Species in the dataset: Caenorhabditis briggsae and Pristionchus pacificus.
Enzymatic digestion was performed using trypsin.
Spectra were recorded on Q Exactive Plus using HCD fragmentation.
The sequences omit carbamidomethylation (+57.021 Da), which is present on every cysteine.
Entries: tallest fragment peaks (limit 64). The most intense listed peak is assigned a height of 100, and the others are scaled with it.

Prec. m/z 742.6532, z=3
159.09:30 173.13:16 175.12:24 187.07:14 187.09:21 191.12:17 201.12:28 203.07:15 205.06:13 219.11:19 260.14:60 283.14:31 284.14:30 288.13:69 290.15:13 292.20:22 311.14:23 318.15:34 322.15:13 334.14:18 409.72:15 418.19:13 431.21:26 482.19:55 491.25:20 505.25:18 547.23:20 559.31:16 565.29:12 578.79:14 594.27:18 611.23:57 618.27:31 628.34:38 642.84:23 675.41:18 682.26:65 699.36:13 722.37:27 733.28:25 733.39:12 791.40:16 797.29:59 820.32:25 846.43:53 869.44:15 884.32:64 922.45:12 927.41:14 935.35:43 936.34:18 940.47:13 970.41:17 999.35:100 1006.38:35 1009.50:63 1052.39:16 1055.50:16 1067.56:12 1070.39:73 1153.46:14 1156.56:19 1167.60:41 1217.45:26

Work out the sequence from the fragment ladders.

Neutral mass 2224.938 Da (precursor m/z 742.6532, 3+).

In the y series, reading runs from the C-terminus and begins at water plus a proton (19.018):
y1 175.12: +156.10 = R
y2 322.15: +147.03 = M(+15.99)
y3 482.19: +160.04 = C(+57.02)
y4 611.23: +129.04 = E
y5 682.26: +71.03 = A
y6 797.29: +115.03 = D
y7 884.32: +87.03 = S
y8 999.35: +115.03 = D
y9 1070.39: +71.04 = A
y10 1217.45: +147.06 = F
From: last y ion; to: whole peptide (MH+); difference: 1008.50 = a stretch that the mass alone does not identify

b ions in order from the N-terminus, measured from a proton (1.007):
b2 288.13: +287.12 = a gap (could be M + R, or T + W, in either order)
b(n) 699.36: +411.23 = a stretch that the mass alone does not identify
b(n) 846.43: +147.07 = F
b(n) 1009.50: +163.07 = Y
b(n) 1156.56: +147.06 = F

That gives [287.12][411.23]FYFADSDAECM(+15.99)R; these steps do not settle the rest.

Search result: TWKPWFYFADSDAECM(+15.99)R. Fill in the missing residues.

TW weighs 287.127, for the gap of 287.12.
KPW weighs 411.227, for the gap of 411.23.
Total: 2224.935 Da calculated, 2224.938 Da from the precursor.

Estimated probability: 0.99
Interpreted peaks: y1 175.12, y2 322.15, y3 482.19, y4 611.23, y5 682.26, y6 797.29, y7 884.32, y8 999.35, y9 1070.39, y10 1217.45, b2 288.13, b5 699.36, b6 846.43, b7 1009.50, b7^2 505.25, b8 1156.56, b8^2 578.79, y3-CH4SO 418.19, y4-CH4SO 547.23, y5-CH4SO 618.27, y7-CH4SO 820.32, y8-CH4SO 935.35, y9-CH4SO 1006.38, y9-H2O 1052.39, y10-CH4SO 1153.46, a2 260.14, internal AD 187.07, internal FA-CO 191.12, internal DS 203.07, internal FA 219.11, internal FY-CO 283.14, internal PW 284.14, internal FY 311.14, internal FAD 334.14, internal PWF 431.21, internal PWFY 594.27, imm(W) 159.09